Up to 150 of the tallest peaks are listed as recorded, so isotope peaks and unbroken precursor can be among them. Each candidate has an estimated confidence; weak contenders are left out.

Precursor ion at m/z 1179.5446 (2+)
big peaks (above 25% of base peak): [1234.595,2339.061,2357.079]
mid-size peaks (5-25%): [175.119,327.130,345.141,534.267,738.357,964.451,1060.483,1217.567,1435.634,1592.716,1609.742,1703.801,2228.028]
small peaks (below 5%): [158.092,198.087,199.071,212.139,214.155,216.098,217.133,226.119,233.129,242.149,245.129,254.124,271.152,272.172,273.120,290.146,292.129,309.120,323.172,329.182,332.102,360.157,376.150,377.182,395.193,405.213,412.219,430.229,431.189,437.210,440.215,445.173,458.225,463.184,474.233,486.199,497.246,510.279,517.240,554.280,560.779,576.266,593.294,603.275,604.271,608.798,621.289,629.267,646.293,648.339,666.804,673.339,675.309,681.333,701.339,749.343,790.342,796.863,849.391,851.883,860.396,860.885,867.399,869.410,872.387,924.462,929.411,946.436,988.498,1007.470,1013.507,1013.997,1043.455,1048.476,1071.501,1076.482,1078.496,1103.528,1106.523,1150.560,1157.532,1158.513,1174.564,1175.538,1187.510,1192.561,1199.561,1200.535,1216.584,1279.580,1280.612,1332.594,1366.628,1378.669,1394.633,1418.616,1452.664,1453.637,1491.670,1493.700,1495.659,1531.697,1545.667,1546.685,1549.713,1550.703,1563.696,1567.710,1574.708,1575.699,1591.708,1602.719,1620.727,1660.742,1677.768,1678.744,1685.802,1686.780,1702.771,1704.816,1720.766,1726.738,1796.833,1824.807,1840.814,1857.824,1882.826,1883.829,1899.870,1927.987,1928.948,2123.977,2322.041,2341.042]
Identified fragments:
y1 +R	175.12
y2 +D	290.15
y3 +F	437.21
y4 +P	534.27
y5 +F	681.33
y6 +G	738.36
y7 +E	867.40
y8 +P	964.45
y9 2+ +R	560.78
y10 +N	1234.60
y11 2+ +D	675.31
y13 +PY	1609.74
y14 2+ +Q	869.41
y16 2+ +LY	1007.47
y17 2+ +Q	1071.50
b3 +ESQ	345.14
b4 +L	458.23
b5 +Y	621.29
b6 +Q	749.34
b11	1394.63
b13 +PE	1620.73
b15 +GF	1824.81
y1-NH3	158.09
y2-NH3	273.12
y4-NH3	517.24
y7-H2O	849.39
y8-H2O	946.44
y9-NH3	1103.53
y10-H2O	1216.58
y10-NH3	1217.57
y10-H2O 2+	608.80
y11-NH3	1332.59
y11-NH3 2+	666.80
y12-NH3	1495.66
y13-NH3	1592.72
y13-NH3 2+	796.86
y14-NH3	1720.77
y14-H2O 2+	860.40
y14-NH3 2+	860.89
y15-NH3	1883.83
y17-H2O	2123.98
b2-H2O	199.07
b3-H2O	327.13
b4-H2O	440.22
b5-H2O	603.28
b13-H2O	1602.72
a4	430.23
a5	593.29
a15	1796.83
int(SQ-H2O)	198.09
int(QL-CO)	214.16
int(SQ)	216.10
int(FP-CO)	217.13
int(QP)	226.12
int(QL)	242.15
int(FP)	245.13
int(NR)	271.15
int(YQ)	292.13
int(SQL)	329.18
int(PFD)	360.16
int(PYD)	376.15
int(QLY)	405.21
int(PEGF)	431.19
int(NRPE)	497.25
int(PYDNR)	646.29
Matches:
1. ESQLYQPYDNRPEGFPFDR | 0.99
Mods: none
Theoretical neutral mass: 2357.0713 Da
Precursor error: +1.4 ppm
Explained intensity: 45%
Bond coverage: 16 of 18
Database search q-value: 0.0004
Observed mass: 2357.075 Da
Stretches of unproven order: E1-S2, P7-Y8

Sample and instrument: Conditions of this sample: organism: Cuerna striata; material: spermatostyles (pooled from several males); extract: SDS-PAGE gel slice, in-gel tryptic digest; fraction: gel slice 3. enzyme=trypsin. Source instrument: Orbitrap Fusion Lumos.